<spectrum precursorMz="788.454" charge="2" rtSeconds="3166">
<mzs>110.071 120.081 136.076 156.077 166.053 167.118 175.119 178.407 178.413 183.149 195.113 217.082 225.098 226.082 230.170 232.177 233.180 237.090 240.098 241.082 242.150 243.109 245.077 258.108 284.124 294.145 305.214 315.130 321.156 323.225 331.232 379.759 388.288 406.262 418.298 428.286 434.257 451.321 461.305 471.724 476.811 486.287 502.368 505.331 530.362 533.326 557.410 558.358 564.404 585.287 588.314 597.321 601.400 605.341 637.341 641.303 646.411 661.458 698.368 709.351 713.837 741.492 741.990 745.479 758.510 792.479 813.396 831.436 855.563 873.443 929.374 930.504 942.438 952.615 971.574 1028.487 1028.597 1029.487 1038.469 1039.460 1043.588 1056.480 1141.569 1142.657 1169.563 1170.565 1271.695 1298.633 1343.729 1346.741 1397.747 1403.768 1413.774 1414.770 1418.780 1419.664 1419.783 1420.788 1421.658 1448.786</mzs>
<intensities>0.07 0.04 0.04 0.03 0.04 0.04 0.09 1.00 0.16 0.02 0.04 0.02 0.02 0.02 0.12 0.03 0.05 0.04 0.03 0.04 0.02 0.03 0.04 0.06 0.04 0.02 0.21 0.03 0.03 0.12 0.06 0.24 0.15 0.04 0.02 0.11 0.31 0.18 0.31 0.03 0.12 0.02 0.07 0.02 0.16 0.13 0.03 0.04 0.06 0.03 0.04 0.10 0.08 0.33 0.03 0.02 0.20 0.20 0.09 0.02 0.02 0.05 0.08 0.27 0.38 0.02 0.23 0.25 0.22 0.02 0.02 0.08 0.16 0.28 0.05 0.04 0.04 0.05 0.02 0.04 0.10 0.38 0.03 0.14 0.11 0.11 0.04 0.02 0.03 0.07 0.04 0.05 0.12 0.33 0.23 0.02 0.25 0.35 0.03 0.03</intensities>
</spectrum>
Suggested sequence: (+304.21)-EVLVPEGPLYR, firm, 99%
Mods: a TMTpro tag on the N-terminus
Calculated monoisotopic mass: 1574.8993 Da
Intensity explained: 23%
Backbone bonds with an ion: 7 of 10
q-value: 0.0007
Species: Homo sapiens
Precursor neutral mass: 1574.893 Da
Annotated peaks: y1+ 175.119 | y5+ 605.341 | y7+ 831.436 | y8+ 930.504 | y9+ 1043.588 | y10+ 1142.657 | b1+ 434.257 | b2+ 533.326 | b3+ 646.411 | b4+ 745.479 | b6+ 971.574 | b7+ 1028.597 | y2-NH3+ 321.156 | y5-NH3+ 588.314 | a1+ 406.262 | a2+ 505.331 | internal PEG 284.124 | imm. Y 136.076 | tag ion 305.214

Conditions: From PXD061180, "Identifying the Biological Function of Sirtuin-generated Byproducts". Sample source (organism): Homo sapiens. The protein sample was treated with trypsin for digestion. Instrument and fragmentation method: Orbitrap Fusion Lumos, HCD.